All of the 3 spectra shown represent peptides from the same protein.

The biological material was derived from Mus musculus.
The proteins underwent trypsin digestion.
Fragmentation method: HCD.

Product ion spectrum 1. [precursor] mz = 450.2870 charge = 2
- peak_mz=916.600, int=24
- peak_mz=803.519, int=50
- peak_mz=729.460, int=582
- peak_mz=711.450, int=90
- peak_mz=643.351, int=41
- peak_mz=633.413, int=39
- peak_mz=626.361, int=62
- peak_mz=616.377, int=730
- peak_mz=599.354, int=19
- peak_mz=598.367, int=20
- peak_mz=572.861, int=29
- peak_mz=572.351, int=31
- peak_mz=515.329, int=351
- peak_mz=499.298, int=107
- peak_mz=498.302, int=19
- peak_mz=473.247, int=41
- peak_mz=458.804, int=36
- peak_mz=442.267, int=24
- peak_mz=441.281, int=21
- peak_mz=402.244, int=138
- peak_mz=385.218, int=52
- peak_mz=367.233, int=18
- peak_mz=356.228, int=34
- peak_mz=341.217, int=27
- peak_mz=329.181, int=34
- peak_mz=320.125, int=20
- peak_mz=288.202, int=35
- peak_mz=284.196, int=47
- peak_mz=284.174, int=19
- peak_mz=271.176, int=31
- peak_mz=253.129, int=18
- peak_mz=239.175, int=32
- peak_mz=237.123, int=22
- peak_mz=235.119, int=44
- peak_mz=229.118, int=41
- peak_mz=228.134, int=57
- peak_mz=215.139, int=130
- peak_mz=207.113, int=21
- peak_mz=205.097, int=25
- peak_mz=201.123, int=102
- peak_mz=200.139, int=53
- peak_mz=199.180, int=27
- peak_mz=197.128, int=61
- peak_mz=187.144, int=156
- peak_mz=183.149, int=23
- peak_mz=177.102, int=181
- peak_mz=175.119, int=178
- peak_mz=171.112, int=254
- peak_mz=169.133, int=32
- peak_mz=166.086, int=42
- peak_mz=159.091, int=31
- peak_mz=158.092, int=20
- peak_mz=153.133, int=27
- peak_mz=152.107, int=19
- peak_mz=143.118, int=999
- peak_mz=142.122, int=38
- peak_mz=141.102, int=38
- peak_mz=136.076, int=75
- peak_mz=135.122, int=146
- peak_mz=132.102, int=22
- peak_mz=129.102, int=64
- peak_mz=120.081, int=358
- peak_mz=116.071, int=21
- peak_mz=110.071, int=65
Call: GILTLNIR
Match probability: 99%
Other possibilities: nothing close
Peaks accounted for: 175.12 y1; 288.20 y2; 402.24 y3; 515.33 y4; 616.38 y5; 729.46 y6; 171.11 b2; 284.20 b3; 158.09 y1-NH3; 271.18 y2-NH3; 385.22 y3-NH3; 498.30 y4-NH3; 598.37 y5-H2O; 599.35 y5-NH3; 711.45 y6-H2O; 356.23 y6-H2O++; 367.23 b4-H2O; 143.12 a2; 441.28 prec-H2O++; 187.14 LT-CO internal; 197.13 LT-H2O internal; 200.14 LN-CO internal; 215.14 LT internal; 228.13 LN internal; 329.18 TLN internal; 341.22 LNI internal; 442.27 LTLN internal

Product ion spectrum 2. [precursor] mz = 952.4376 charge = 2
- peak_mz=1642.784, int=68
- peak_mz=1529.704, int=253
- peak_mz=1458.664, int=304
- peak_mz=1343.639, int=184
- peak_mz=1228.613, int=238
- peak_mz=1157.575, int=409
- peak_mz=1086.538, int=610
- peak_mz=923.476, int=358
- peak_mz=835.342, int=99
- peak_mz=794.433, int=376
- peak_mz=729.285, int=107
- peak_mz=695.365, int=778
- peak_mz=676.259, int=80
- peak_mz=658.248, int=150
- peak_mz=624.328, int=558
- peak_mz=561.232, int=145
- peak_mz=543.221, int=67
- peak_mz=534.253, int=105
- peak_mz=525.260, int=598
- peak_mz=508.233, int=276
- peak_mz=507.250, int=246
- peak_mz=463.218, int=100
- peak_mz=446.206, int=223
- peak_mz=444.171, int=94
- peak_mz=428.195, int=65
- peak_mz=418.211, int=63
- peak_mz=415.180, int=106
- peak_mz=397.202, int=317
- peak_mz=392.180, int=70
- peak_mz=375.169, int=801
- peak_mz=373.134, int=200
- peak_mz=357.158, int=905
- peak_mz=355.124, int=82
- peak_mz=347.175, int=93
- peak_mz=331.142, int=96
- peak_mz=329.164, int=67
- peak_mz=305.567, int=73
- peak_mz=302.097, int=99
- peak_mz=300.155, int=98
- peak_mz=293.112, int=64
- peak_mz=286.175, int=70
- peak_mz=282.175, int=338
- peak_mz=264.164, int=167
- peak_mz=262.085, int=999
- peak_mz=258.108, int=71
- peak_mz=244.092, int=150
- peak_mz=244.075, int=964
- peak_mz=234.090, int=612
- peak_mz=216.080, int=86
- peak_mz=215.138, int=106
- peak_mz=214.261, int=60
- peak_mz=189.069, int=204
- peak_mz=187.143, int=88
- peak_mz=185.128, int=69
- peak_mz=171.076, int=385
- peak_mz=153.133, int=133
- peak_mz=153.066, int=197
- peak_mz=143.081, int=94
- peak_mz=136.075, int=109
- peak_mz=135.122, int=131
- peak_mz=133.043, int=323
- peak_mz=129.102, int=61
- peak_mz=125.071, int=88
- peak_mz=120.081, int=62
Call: C[Carbamidomethyl]TLADDAAYEVAVQDEK[Label:13C(6)]
Match probability: 99%
Other possibilities: nothing close
Peaks accounted for: 153.13 y1; 282.18 y2; 397.20 y3; 525.26 y4; 624.33 y5; 695.37 y6; 794.43 y7; 923.48 y8; 1086.54 y9; 1157.58 y10; 1228.61 y11; 1343.64 y12; 1458.66 y13; 1529.70 y14; 1642.78 y15; 262.09 b2; 375.17 b3; 446.21 b4; 561.23 b5; 676.26 b6; 135.12 y1-H2O; 264.16 y2-H2O; 507.25 y4-H2O; 508.23 y4-NH3; 244.08 b2-H2O; 357.16 b3-H2O; 428.20 b4-H2O; 543.22 b5-H2O; 658.25 b6-H2O; 729.29 b7-H2O; 133.04 a1; 234.09 a2; 347.18 a3; 418.21 a4; 143.08 AA internal; 185.13 LA internal; 187.14 TL-CO internal; 215.14 TL internal; 244.09 QD internal; 258.11 DAA internal; 286.18 TLA internal; 293.11 YE internal; 300.16 LAD internal; 302.10 ADD internal; 355.12 QDE-H2O internal; 373.13 QDE internal; 392.18 YEV internal; 415.18 LADD internal; 463.22 AYEV internal; 136.08 Y immonium

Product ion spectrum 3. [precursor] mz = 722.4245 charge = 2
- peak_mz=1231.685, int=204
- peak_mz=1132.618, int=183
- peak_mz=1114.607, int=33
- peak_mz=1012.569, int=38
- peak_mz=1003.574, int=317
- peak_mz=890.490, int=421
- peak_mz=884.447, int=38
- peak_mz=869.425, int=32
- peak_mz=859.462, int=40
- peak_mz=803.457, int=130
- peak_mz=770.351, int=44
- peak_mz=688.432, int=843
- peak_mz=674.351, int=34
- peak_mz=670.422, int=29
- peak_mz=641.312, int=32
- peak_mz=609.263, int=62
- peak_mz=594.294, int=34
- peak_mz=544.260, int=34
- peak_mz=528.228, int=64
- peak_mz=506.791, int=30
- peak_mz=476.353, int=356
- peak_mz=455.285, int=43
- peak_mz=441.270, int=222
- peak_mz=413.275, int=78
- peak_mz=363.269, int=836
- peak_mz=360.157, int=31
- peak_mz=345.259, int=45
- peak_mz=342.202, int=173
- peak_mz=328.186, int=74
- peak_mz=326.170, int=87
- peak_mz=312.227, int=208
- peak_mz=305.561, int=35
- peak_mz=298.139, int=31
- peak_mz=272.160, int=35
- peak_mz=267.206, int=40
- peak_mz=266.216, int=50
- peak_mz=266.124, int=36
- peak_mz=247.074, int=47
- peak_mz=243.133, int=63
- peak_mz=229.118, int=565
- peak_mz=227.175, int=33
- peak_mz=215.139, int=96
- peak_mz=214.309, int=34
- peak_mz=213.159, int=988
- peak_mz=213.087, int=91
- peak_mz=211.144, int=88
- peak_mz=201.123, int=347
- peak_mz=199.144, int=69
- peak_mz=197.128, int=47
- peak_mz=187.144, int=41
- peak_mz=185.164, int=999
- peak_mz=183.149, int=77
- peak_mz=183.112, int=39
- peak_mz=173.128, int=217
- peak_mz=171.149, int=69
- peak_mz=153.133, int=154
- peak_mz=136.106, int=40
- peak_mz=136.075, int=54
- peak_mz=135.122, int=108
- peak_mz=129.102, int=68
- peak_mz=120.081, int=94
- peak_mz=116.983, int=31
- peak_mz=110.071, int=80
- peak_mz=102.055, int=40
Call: LVVEISDPDLPLK[Label:13C(6)]
Match probability: 99%
Other possibilities: nothing close
Peaks accounted for: 153.13 y1; 266.22 y2; 363.27 y3; 476.35 y4; 688.43 y6; 803.46 y7; 890.49 y8; 1003.57 y9; 1132.62 y10; 1231.69 y11; 213.16 b2; 312.23 b3; 441.27 b4; 135.12 y1-H2O; 136.11 y1-NH3; 345.26 y3-H2O; 670.42 y6-H2O; 1114.61 y10-H2O; 185.16 a2; 413.28 a4; 171.15 VV-CO internal; 173.13 IS-CO internal; 183.11 IS-H2O internal; 183.15 LP-CO internal; 199.14 VV internal; 201.12 IS internal; 211.14 LP internal; 213.09 DP internal; 215.14 EI-CO internal; 229.12 VE internal; 243.13 EI internal; 326.17 PDL internal; 328.19 VVE internal; 342.20 VEI internal; 102.06 E immonium

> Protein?
Myosin-binding protein C, fast-type (Mybpc2, Q5XKE0).

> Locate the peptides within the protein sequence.
LVVEISDPDLPLK (271-283), CTLADDAAYEVAVQDEK (313-329), GILTLNIR (1096-1103).

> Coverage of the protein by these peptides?
A total of 38 of 1136 residues (3%).